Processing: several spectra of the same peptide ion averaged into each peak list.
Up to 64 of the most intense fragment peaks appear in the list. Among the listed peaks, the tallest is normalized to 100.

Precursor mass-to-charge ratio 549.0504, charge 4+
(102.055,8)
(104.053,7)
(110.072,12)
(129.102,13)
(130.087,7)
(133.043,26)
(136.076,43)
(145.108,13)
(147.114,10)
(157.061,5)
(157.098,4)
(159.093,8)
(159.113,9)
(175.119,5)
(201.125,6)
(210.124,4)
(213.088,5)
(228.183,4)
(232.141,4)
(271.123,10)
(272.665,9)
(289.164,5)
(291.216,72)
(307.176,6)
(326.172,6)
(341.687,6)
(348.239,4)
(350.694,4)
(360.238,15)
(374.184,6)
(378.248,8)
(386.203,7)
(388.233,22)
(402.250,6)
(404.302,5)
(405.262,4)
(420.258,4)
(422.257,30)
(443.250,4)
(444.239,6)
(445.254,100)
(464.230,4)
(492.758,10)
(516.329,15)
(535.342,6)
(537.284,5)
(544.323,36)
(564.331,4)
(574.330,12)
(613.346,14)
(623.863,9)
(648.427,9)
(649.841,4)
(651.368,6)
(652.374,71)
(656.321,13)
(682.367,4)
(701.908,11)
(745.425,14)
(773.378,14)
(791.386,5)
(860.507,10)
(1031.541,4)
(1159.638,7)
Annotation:
M immonium	104.053
int. GV-CO	129.102
C(cam) immonium	133.043
whole tag	145.108
int. GV	157.098
int. PD	213.088
b1	232.141
b2	289.164
y1	291.216
int. PDL	326.172
a3	360.238
b3	388.233
y2	422.257
int. GVMR	444.239
b4	445.254
a5	516.329
y3	535.342
b5	544.323
y8++	574.330
y9++	623.863
y4	648.427
y10++	652.374
y11++	701.908
y12++	745.425
b7	791.386
y6	860.507
Shortlist:
1. [+144.1021]-SGVGVC[+57.0215]SVGVMRPDLIMK[+144.1021], almost certain
Mods: an iTRAQ 4-plex tag on the N-terminus, carbamidomethylation on C6 and an iTRAQ 4-plex tag on K18
Elemental formula: C88[13C]6H165N25[15N]2O26S3
Explained intensity: 64%
Residues whose order the peaks leave open: M11-R12, P13-D14

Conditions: The sample analysed here came from Plasmodium falciparum. Fragmentation used: HCD.